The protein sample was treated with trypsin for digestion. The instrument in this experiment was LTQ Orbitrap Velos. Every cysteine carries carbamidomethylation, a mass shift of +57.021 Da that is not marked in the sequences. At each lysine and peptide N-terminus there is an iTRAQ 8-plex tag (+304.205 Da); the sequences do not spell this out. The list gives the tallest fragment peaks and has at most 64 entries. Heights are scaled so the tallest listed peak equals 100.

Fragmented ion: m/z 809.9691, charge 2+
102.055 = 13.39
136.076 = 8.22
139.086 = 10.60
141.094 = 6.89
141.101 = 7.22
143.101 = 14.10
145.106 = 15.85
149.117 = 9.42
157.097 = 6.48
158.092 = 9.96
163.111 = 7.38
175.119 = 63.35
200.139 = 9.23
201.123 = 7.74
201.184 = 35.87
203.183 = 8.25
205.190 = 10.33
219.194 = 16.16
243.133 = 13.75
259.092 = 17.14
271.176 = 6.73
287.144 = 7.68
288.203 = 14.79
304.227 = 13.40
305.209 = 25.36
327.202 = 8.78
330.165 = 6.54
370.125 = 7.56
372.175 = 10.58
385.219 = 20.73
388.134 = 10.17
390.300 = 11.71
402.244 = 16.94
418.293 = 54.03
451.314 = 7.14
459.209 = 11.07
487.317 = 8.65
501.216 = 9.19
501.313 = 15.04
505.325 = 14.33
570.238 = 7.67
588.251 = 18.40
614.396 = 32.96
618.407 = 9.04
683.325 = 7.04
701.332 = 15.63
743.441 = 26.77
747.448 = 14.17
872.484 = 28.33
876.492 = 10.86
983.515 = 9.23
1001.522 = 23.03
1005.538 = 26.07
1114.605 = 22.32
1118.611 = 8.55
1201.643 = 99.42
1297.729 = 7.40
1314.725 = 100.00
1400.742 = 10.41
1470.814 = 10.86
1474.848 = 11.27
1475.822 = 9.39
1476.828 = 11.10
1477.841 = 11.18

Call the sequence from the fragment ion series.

The precursor appears at m/z 809.9691 with charge 2+; its neutral mass is 1617.924 Da.

Series: y; read from: C-terminus; start: water plus a proton (19.018):
y1 175.119: +156.101 = R
y2 288.203: +113.084 = L/I
y3 402.244: +114.041 = N
y4 501.313: +99.069 = V
y5 614.396: +113.083 = L/I
y6 743.441: +129.045 = E
y7 872.484: +129.043 = E
y8 1001.522: +129.038 = E
y9 1114.605: +113.083 = L/I
y10 1201.643: +87.038 = S
The whole peptide (MH+) lies 417.29 above the last y ion, matching L/I with the terminal +304.21

Here is the b series, read from the N-terminus and starting from a proton (1.007):
b1 418.293: +417.286 = L/I with the terminal +304.21
b2 505.325: +87.032 = S
b3 618.407: +113.082 = L/I
b4 747.448: +129.041 = E
b5 876.492: +129.044 = E
b6 1005.538: +129.046 = E
b7 1118.611: +113.073 = L/I

matched_peptide = ISLEEELVNLR; calculated_mass = 1617.924 Da. The ladders do not distinguish L from I.

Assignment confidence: high
Interpreted peaks: [(1314.725, "b9-NH3"), (1201.643, "y10"), (175.119, "y1"), (418.293, "b1"), (614.396, "y5"), (872.484, "y7"), (743.441, "y6"), (1005.538, "b6"), (305.209, "intact tag"), (1001.522, "y8"), (1114.605, "y9"), (385.219, "y3-NH3"), (259.092, "int(EE)"), (402.244, "y3"), (501.313, "y4"), (288.203, "y2"), (505.325, "b2"), (747.448, "b4"), (243.133, "int(LE)"), (102.055, "imm E"), (390.300, "a1"), (459.209, "int(SLEE)"), (876.492, "b5"), (372.175, "int(LEE)"), (388.134, "int(EEE)"), (158.092, "y1-NH3"), (983.515, "y8-H2O"), (501.216, "int(LEEE)"), (618.407, "b3"), (327.202, "int(LVN)"), (487.317, "b2-H2O"), (1118.611, "b7"), (201.123, "int(SL)"), (370.125, "int(EEE-H2O)"), (271.176, "y2-NH3"), (330.165, "int(SLE)")]